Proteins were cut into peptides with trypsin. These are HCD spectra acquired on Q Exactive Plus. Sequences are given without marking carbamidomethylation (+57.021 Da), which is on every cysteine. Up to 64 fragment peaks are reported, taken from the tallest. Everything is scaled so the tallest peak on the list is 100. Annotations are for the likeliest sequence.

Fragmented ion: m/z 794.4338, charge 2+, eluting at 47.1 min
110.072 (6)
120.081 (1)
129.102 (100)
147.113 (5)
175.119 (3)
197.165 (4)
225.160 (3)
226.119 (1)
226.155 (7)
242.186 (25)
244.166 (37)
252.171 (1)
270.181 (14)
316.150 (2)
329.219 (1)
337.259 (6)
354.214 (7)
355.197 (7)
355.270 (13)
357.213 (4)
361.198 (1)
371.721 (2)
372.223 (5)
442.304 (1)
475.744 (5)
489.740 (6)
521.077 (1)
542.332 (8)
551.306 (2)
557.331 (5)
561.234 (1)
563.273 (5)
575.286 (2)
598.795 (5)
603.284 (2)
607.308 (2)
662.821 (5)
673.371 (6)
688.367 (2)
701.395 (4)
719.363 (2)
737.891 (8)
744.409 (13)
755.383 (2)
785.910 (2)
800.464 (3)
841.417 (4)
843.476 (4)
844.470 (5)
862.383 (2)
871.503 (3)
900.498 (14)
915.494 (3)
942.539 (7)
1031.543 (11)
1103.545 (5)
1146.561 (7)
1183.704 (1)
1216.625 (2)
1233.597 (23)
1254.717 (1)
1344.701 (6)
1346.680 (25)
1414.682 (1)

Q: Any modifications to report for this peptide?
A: No reportable modification.

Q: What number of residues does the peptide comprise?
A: 15 residues in total.

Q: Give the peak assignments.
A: 147.113 [y1], 244.166 [y2], 372.223 [y3], 542.332 [y5], 673.371 [y6], 744.409 [y7], 843.476 [y8], 900.498 [y9], 1031.543 [y10], 1146.561 [y11], 1233.597 [y12], 1346.680 [y13], 737.891 [y14^2], 242.186 [b2], 355.270 [b3], 442.304 [b4], 557.331 [b5], 688.367 [b6], 844.470 [b8], 915.494 [b9], 1103.545 [b11], 1216.625 [b12], 1344.701 [b13], 129.102 [y1-H2O], 226.155 [y2-H2O], 354.214 [y3-H2O], 355.197 [y3-NH3], 225.160 [b2-NH3], 337.259 [b3-H2O], 785.910 [precursor-NH3^2], 226.119 [QP internal], 316.150 [LSD internal], 329.219 [KLS internal]

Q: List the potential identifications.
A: LKLSDMGVAMGLQPK (near certain, 99%)
Apparently also in the isolation window: LRDADAAAGHFAQIAAVGASPITR, charge 3, m/z 793.76; its peaks: 175.119 [y1], 701.395 [y7], 800.464 [y8], 841.417 [b9], 871.503 [y9], 942.539 [y10], 1254.717 [y13]